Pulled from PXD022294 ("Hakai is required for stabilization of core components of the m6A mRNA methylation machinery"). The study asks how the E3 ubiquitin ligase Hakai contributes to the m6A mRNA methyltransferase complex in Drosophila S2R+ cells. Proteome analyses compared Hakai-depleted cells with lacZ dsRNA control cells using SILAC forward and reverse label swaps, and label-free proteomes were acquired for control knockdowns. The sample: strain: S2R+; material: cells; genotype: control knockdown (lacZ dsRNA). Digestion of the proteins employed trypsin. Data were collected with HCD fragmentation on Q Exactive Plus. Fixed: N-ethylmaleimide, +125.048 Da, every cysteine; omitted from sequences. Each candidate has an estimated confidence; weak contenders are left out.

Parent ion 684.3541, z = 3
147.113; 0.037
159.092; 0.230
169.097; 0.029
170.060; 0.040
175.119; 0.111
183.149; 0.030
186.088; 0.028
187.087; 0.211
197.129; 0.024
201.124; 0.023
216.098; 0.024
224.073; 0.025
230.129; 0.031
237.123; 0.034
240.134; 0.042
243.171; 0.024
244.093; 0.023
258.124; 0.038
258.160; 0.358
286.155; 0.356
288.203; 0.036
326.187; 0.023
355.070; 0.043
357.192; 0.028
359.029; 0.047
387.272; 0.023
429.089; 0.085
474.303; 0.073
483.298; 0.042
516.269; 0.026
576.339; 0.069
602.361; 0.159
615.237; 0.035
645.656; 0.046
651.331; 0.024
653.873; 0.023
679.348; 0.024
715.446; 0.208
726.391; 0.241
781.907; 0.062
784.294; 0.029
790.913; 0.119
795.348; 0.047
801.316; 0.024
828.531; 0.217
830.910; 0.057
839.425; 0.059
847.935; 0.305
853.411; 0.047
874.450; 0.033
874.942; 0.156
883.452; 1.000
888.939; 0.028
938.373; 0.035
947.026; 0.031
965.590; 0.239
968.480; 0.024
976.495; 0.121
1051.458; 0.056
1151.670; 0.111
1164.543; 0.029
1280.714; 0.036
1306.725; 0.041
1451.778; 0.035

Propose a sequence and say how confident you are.
1) VWANEGNEWHLIQSVIR: 99%

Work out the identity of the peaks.
883.452 -> y15++, 258.160 -> a2, 286.155 -> b2, 847.935 -> y14++, 726.391 -> y12++, 965.590 -> y8, 159.092 -> immonium W, 828.531 -> y7, 715.446 -> y6, 602.361 -> y5, 874.942 -> y15-NH3++, 976.495 -> y16++, 790.913 -> y13++, 175.119 -> y1, 1151.670 -> y9, 474.303 -> y4, 576.339 -> y9++, 781.907 -> y13-H2O++, 839.425 -> y14-NH3++, 483.298 -> y8++, 258.124 -> int(WA), 288.203 -> y2, 1280.714 -> y10, 1451.778 -> y12, 874.450 -> y15-H2O++, 230.129 -> int(WA-CO), 357.192 -> b3, 186.088 -> int(AN), 216.098 -> int(QS), 651.331 -> y16+++, 387.272 -> y3, 244.093 -> int(NE)